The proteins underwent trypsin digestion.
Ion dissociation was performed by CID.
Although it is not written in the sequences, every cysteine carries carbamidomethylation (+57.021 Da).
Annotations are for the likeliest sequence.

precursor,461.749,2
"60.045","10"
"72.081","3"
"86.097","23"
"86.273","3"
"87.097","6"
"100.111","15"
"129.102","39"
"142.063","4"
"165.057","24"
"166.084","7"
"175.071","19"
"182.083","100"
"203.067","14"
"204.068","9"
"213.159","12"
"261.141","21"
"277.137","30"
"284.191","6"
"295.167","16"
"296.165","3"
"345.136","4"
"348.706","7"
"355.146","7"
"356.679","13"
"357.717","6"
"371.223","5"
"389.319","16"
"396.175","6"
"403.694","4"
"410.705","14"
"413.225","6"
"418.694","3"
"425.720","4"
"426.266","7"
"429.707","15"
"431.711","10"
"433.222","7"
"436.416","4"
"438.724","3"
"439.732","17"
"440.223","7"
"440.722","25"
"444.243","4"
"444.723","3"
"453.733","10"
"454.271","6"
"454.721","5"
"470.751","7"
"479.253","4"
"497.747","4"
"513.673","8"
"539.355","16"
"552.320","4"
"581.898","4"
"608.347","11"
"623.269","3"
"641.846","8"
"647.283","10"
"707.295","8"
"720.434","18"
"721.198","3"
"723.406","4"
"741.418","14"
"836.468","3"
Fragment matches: [(182.08, "y1 +Y"), (295.17, "y2 +L"), (479.25, "y4 +PS"), (720.43, "y6 +LK"), (203.07, "b2 +SD"), (741.42, "b7"), (723.41, "b7-H2O"), (60.05, "a1"), (175.07, "a2"), (454.27, "internal-DLKP"), (86.10, "immonium L/I")]
Candidates:
1) SDLKPSLY: probable, 95%
Bond coverage: 4 of 7
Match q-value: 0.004
Neutral mass: 921.483 Da
Stretches of unproven order: S1-D2, L3-K4, P5-S6